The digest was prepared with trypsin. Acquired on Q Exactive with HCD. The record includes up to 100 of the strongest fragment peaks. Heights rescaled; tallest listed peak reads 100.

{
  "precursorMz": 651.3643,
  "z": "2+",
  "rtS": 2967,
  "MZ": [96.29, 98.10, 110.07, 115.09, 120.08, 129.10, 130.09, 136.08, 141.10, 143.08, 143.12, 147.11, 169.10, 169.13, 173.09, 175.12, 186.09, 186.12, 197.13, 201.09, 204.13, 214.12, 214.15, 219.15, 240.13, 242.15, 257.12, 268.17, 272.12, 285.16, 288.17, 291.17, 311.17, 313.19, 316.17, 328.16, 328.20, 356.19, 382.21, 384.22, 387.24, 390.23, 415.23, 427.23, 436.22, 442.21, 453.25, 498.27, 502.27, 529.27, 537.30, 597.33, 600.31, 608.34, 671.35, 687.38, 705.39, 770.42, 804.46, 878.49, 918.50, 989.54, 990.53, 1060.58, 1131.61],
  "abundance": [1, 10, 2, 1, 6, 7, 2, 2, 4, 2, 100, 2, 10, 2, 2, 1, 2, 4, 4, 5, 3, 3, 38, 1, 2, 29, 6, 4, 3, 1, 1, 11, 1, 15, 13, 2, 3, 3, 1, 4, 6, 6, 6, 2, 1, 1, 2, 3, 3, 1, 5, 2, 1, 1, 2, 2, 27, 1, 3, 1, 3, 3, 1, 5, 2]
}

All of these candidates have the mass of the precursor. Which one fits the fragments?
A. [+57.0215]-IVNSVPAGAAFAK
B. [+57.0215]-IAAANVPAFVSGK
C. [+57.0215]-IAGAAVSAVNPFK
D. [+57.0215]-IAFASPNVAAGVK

B

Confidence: 90%
Peak identities: 147.11 (y1); 204.13 (y2); 291.17 (y3); 390.23 (y4); 537.30 (y5); 608.34 (y6); 705.39 (y7); 804.46 (y8); 918.50 (y9); 989.54 (y10); 1060.58 (y11); 1131.61 (y12); 242.15 (b2); 313.19 (b3); 384.22 (b4); 498.27 (b5); 597.33 (b6); 129.10 (y1-H2O); 130.09 (y1-NH3); 186.12 (y2-H2O); 687.38 (y7-H2O); 143.12 (a1); 214.15 (a2); 115.09 (AA-CO internal); 141.10 (PA-CO internal); 143.08 (AA internal); 169.10 (PA internal); 169.13 (VP-CO internal); 186.09 (AN internal); 197.13 (VP internal); 214.12 (NV internal); 257.12 (AAN internal); 268.17 (VPA internal); 285.16 (ANV internal); 311.17 (NVP internal); 316.17 (PAF internal); 328.16 (AAAN internal); 356.19 (AANV internal); 382.21 (ANVP internal); 415.23 (VPAF internal); 502.27 (PAFVS internal); 120.08 (immonium F)